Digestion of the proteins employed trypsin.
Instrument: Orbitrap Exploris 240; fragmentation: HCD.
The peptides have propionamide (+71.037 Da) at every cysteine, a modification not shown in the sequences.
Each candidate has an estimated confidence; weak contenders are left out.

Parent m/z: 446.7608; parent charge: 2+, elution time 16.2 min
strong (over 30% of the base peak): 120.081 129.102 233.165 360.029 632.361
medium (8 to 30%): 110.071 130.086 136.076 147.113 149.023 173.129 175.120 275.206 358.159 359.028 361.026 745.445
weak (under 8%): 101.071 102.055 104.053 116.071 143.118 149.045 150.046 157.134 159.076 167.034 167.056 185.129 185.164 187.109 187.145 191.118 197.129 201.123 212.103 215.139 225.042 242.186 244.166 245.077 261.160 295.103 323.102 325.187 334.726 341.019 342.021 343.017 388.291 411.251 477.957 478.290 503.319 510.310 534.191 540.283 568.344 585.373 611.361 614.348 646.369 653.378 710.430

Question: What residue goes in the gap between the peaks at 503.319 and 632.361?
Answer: The match is glutamate (E): gap 129.042, residue mass 129.043.

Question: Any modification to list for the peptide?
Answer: No, nothing to report.

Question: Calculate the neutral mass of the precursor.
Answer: Using (m/z − 1.00728) × 2, the mass is 891.507 Da.

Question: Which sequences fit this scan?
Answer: {"FLEDIKK": "very strong"}

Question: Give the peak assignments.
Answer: 102.055 = imm E | 120.081 = imm F | 129.102 = y1-H2O | 130.086 = y1-NH3 | 147.113 = y1 | 233.165 = a2 | 242.186 = int(IK) | 245.077 = int(ED) | 261.160 = b2 | 275.206 = y2 | 358.159 = int(LED) | 388.291 = y3 | 503.319 = y4 | 614.348 = y5-H2O | 632.361 = y5 | 745.445 = y6

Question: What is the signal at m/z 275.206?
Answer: The peak at m/z 275.206 belongs to y2, i.e. the last 2 residues (KK), charge 1+.